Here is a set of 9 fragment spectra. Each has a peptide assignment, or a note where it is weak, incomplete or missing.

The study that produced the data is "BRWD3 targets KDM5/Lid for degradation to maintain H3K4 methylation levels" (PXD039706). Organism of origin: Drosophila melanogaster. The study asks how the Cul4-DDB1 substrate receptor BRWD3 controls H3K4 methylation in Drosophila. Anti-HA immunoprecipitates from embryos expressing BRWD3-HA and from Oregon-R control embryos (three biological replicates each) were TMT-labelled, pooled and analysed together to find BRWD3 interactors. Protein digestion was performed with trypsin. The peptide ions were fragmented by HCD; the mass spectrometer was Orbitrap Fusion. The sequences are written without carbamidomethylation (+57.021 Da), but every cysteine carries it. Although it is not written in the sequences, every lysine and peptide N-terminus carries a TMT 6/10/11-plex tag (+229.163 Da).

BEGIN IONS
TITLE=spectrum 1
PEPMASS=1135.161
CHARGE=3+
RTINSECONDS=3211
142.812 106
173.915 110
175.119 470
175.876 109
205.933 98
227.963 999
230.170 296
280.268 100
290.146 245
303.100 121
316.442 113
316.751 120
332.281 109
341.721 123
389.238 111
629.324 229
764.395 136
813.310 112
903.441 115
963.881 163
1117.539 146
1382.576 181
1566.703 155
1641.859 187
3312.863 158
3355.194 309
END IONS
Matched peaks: none
Best hit: none found

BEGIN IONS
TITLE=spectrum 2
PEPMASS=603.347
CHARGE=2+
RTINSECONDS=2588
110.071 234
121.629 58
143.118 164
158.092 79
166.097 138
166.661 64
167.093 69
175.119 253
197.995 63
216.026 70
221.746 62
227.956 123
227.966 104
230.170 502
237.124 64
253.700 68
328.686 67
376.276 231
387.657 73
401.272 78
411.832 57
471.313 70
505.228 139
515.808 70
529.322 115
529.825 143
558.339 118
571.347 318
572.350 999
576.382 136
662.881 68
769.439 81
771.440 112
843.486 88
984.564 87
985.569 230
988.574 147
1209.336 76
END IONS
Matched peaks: none
Best hit: unassigned

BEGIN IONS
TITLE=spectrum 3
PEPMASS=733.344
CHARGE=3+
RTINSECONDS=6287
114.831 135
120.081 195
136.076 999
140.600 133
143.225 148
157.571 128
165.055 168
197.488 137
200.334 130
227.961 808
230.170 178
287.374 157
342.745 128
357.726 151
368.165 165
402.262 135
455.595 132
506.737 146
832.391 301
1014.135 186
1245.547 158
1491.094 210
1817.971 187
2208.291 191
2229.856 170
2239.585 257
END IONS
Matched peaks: b6 (832.391); b9 +YSY (1245.547); imm(Y) (136.076); whole tag (230.170)
Best hit: DDLSGDYSYVLQCLASY
Confidence: toss-up, 60%
Also possible: nothing close

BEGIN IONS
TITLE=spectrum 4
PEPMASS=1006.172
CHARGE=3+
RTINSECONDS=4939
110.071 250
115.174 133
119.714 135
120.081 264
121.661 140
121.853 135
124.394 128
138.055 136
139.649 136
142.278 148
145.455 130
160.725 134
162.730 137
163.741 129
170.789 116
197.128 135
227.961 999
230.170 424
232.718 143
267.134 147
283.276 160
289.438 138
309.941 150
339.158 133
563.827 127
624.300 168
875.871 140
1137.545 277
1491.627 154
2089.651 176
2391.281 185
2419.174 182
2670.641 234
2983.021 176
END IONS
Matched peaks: none
Best hit: no confident match

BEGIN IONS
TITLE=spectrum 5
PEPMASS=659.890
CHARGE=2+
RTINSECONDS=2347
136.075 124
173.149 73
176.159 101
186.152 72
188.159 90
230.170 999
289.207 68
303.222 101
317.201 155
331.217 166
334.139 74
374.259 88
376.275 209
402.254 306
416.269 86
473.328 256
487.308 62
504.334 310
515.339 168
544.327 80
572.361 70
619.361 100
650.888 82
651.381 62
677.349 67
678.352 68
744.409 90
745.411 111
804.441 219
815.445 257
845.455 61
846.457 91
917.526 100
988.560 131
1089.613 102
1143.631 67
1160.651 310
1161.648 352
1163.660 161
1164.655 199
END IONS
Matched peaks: y1 +K (376.275); y2 +P (473.328); b1 +S (317.201); b2 +V (416.269); b3 +Q (544.327); b5 +AE (744.409); b6 +T (845.455); a1 (289.207); whole tag (230.170); b5 13C (745.411); b6 13C (846.457)
Best hit: SVQAETPK with an M+1 precursor
Confidence: likely, 80%
Also possible: nothing close

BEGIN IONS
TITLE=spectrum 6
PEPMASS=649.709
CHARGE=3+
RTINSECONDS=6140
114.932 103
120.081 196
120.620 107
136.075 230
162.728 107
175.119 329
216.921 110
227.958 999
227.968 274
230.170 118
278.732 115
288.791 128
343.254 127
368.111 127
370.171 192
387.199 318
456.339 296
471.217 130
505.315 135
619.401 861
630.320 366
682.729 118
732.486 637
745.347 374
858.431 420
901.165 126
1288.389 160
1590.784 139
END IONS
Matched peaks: none
Best hit: not identified

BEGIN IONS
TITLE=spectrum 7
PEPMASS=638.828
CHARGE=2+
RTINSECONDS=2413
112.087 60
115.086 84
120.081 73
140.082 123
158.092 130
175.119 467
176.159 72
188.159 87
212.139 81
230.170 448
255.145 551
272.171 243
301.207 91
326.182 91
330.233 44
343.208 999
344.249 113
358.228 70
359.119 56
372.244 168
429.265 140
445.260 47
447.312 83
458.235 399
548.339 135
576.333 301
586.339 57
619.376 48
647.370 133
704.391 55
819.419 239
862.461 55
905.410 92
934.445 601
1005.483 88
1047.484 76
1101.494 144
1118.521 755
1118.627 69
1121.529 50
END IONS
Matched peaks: none
Best hit: unknown

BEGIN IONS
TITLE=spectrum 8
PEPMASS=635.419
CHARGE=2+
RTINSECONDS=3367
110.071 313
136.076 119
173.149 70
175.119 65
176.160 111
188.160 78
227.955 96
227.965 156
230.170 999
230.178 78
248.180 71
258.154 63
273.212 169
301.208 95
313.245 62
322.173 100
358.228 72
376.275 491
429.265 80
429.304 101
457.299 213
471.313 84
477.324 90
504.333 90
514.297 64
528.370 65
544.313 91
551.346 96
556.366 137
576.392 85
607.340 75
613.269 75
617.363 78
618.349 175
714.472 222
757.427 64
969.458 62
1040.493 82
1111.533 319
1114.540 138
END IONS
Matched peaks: y1 +K (376.275); y2 +Q (504.333); y4 +PL (714.472); b1 +A (301.208); b2 +G (358.228); b3 +V (457.299); b4 +V (556.366); a1 (273.212); a3 (429.304); a4 (528.370); whole tag (230.170)
Best hit: AGVVPLQK
Confidence: very likely, 85%
Also possible: nothing close
Intensity explained: 47% | Cleavages seen: 6 of 7 | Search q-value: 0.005

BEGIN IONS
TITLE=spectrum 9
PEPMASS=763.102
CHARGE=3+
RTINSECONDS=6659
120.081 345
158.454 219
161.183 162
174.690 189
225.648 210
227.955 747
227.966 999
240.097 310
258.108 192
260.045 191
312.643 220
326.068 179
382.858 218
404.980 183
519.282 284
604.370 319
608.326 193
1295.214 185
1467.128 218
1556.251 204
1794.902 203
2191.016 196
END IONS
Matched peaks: none
Best hit: no confident match